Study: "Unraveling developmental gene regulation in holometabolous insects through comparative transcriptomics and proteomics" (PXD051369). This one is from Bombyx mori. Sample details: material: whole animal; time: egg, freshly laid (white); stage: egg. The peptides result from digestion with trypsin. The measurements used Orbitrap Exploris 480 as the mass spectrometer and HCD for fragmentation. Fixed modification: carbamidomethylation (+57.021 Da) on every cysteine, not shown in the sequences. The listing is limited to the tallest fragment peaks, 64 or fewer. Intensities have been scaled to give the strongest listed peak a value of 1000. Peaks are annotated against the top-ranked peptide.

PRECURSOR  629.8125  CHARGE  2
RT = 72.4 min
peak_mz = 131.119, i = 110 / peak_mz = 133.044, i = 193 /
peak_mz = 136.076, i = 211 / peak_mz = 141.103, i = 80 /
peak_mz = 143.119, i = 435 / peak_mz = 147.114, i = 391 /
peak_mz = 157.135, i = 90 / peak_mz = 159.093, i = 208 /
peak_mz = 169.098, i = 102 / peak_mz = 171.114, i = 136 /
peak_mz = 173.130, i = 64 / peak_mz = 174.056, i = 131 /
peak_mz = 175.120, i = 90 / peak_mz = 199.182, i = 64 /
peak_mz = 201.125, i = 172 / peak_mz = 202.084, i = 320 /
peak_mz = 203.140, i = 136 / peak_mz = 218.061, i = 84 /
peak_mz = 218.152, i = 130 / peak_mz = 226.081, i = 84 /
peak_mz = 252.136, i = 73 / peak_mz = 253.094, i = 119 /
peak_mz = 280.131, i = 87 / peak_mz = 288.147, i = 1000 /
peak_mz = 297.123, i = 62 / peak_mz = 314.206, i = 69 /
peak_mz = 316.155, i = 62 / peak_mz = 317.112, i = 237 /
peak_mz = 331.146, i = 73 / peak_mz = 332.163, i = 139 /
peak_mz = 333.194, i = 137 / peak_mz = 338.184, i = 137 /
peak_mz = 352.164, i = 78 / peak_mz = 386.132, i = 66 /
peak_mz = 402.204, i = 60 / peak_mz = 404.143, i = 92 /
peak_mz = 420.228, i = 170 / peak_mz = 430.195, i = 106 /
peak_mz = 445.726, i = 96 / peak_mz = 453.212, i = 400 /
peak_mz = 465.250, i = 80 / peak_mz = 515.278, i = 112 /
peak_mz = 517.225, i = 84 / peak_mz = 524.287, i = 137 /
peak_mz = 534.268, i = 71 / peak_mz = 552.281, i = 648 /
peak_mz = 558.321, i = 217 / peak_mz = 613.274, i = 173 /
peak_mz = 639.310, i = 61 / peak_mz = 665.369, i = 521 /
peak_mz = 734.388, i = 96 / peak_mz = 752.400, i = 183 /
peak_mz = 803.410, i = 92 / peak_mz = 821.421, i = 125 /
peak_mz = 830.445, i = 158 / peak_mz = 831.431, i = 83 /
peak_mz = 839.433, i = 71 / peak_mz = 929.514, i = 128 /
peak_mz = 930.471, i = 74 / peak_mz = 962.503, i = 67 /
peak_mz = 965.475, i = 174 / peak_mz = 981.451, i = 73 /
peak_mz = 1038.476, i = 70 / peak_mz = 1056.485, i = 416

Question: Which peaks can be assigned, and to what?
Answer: 203.140: y2; 201.125: b2; 338.184: b3; 453.212: b4; 552.281: b5; 665.369: b6; 752.400: b7; 839.433: b8; 1056.485: b10; 534.268: b5-18; 734.388: b7-18; 821.421: b8-18; 981.451: b9-18; 1038.476: b10-18; 173.130: a2; 524.287: a5; 331.146: int(CGI); 352.164: int(HDV); 465.250: int(IHDV); 133.044: immonium C(cam)

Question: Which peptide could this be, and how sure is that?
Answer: SIHDVISSCGIA
Estimated probability: 99%
Next best: none close

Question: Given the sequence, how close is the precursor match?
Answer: A theoretical m/z of 629.8084 puts the error at +6.4 ppm.

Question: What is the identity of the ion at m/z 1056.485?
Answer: m/z 1056.485: b10, the first 10 residues (SIHDVISSCG), charge 1+.

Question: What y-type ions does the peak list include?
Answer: y2.